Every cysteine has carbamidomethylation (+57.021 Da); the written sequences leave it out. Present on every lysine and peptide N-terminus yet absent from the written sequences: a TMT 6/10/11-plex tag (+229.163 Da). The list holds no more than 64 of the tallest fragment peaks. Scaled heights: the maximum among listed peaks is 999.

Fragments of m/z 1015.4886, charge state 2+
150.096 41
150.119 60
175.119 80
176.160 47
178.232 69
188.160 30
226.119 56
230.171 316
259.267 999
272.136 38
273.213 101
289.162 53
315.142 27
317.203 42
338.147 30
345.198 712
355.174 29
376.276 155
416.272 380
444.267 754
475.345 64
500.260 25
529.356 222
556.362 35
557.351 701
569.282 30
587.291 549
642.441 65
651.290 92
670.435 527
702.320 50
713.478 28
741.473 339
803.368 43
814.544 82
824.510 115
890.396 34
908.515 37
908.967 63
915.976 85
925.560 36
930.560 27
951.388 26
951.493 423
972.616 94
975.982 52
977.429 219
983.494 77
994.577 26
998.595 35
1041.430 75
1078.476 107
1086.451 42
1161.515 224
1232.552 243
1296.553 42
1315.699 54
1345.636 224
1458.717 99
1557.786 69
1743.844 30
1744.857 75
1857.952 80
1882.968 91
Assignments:
175.119,y1
230.171,tag ion
272.136,y2-17
289.162,y2
317.203,a1
345.198,b1
416.272,a2
444.267,b2
500.260,y4-64
529.356,a3
557.351,b3
587.291,y5-64
642.441,a4
651.290,y5
670.435,b4
702.320,y6-64
713.478,a5
741.473,b5
803.368,y7-64
824.510,b6-64
890.396,y8-64
925.560,b7-64
977.429,y9-64
983.494,prec-64^2
1041.430,y9
1078.476,y10-64
1296.553,y12-64
1315.699,b11-64
Assignment: DVILAM[+15.9949]TSSTDSQM[+15.9949]NR (0.99)
Monoisotopic mass: 2028.9659 Da; Error: -1.6 ppm; Backbone bonds with an ion: 9 of 15; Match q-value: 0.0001; From protein: Purine nucleoside phosphorylase DeoD-type (deoD, O34925); Location: 102-117

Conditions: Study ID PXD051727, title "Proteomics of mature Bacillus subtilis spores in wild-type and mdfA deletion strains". Organism: Bacillus subtilis PY79. Sample details: strain: PY79; material: mature spores; extract: high pH reversed-phase peptide fraction; fraction: 3. Proteins were digested with trypsin. The instrument used was Orbitrap Fusion.